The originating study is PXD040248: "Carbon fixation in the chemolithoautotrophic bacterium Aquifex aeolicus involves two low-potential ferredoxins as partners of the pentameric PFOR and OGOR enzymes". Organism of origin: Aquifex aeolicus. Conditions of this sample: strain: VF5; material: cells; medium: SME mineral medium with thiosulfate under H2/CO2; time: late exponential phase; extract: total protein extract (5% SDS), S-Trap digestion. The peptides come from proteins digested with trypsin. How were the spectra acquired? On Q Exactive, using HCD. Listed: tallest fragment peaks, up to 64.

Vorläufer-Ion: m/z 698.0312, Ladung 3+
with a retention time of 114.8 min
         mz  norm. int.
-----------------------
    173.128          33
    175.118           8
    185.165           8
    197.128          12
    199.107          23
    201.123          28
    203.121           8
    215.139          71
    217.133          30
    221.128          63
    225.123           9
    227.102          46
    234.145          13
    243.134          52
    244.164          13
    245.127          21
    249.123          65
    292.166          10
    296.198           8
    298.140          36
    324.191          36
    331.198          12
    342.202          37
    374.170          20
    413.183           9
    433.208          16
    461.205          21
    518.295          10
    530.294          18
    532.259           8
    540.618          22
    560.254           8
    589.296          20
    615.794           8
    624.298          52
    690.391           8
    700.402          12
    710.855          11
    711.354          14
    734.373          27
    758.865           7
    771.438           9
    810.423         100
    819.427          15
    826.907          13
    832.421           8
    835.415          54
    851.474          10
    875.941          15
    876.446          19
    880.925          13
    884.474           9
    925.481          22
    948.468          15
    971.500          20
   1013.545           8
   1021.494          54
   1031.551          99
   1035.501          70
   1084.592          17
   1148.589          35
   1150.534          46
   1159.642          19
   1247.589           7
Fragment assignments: 234.145 [y2 +SK], 530.294 [y6], 700.402 [y8 +GL], 771.438 [y9 +A], 1031.551 [y11 +PY], 1159.642 [y12 +K], 875.941 [y17++], 925.481 [y18++ +V], 243.134 [b2 +EI], 342.202 [b3 +V], 810.423 [b15++], 1013.545 [y11-H2O], 225.123 [b2-H2O], 324.191 [b3-H2O], 215.139 [a2], 298.140 [internal PEA], 461.205 [internal PEAY], 589.296 [internal PEAYK], 876.446 [y17++ 13C]
Rank 1: EIVMPEAYKPYAGLGPAASK, probability 90%
Molecular formula: C96H150N22O28S; Precursor mass error: +0.3 ppm; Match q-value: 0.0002; Species: Aquifex aeolicus; Observed mass: 2091.072 Da; Peptide ends: one end was not made by the enzyme